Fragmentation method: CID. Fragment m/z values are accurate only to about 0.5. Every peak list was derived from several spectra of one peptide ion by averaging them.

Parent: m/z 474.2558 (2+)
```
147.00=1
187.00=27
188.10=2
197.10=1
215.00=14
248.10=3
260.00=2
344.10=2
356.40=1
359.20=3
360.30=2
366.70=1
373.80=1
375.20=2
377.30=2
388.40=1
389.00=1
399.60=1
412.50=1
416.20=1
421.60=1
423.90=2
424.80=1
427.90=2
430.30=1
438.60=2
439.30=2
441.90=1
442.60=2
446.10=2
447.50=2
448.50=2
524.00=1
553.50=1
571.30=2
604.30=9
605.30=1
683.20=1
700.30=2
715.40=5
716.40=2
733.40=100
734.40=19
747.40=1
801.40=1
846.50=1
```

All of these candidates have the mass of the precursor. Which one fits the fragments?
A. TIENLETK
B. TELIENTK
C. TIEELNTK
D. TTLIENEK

Answer: A

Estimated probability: 0.99
Matched peaks: 187.00 a2; 215.00 b2; 248.10 y2; 359.20 y3-H2O; 377.30 y3; 423.90 y7++; 604.30 y5; 605.30 y5 isotope; 700.30 b6; 715.40 y6-H2O; 733.40 y6; 734.40 y6 isotope